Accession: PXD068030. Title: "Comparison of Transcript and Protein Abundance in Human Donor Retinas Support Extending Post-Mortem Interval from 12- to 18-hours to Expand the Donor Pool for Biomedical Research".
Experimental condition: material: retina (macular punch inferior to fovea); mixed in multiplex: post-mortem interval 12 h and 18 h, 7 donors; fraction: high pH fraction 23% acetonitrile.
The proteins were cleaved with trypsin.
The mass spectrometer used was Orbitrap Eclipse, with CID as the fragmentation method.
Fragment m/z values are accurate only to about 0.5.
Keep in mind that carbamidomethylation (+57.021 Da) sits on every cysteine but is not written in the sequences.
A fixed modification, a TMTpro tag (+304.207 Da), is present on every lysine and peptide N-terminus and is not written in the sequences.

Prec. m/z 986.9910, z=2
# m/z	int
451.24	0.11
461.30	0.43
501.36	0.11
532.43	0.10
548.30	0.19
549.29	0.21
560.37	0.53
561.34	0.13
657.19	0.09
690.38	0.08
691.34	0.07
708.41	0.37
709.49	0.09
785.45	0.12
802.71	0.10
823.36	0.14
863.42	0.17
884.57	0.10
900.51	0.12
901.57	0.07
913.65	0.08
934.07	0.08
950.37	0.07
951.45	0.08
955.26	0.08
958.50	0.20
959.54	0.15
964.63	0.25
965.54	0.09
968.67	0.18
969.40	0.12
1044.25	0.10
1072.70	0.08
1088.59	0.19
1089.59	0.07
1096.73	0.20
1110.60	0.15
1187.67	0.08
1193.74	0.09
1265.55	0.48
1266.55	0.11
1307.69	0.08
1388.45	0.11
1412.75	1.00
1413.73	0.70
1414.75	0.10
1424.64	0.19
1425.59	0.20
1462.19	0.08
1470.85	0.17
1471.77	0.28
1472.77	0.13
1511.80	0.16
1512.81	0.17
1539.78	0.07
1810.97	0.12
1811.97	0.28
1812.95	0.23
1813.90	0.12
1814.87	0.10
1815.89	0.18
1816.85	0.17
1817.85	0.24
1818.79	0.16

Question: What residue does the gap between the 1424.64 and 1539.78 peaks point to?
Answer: The step is 115.14; aspartate (D) has residue mass 115.03 and matches it.

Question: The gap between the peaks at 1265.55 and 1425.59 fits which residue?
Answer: The residue matching the gap of 160.04 is cysteine (C) with carbamidomethylation, residue mass 160.03.

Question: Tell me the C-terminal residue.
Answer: Lysine, K.

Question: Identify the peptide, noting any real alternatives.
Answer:
* EDWQTWDCPK, 99%

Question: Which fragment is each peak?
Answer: y1+ (451.24) | y2+ (548.30) | y3+ (708.41) | y4+ (823.36) | y6+ (1110.60) | y8+ (1424.64) | y9+ (1539.78) | b2+ (549.29) | b4+ (863.42) | b7+ (1265.55) | b8+ (1425.59) | y3-H2O+ (690.38) | y3+ M+1 (709.49) | b7+ M+1 (1266.55)